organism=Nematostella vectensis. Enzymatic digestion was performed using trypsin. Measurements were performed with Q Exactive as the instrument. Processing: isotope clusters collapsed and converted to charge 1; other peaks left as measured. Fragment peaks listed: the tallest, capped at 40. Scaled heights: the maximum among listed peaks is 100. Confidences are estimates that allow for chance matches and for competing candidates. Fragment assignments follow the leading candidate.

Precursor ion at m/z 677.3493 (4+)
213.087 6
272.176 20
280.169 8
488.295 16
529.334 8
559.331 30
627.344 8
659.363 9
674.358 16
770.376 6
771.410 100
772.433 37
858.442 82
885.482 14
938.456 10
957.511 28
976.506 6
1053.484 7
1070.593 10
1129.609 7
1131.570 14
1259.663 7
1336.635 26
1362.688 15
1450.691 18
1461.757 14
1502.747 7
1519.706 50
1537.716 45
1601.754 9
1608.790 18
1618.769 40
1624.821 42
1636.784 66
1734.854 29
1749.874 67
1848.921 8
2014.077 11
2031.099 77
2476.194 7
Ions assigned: int(PD) at 213.087 | a2 at 272.176 | y6^2 at 280.169 | y5 at 488.295 | y6 at 559.331 | y7 at 674.358 | y8 at 771.410 | y9 at 858.442 | y10 at 957.511 | y11 at 1070.593 | b10 at 1336.635 | b11 at 1450.691 | b12-H2O at 1519.706 | b12 at 1537.716 | a13 at 1608.790 | b13-H2O at 1618.769 | b13 at 1636.784 | b14 at 1749.874
Suggested sequence: WIKENVHDWQNSVIVSPDAGGAKR
Reliability: probable
Could also be: n/a
Modifications: none
Formula: C120H184N36O36
Theoretical neutral mass: 2705.3674 Da
Precursor error: +0.3 ppm
Matched intensity: 65%
Backbone bonds with an ion: 10 of 23
From protein: ribose-phosphate diphosphokinase (NEMVEDRAFT_v1g180130, A7RNC7)
Taxon: Nematostella vectensis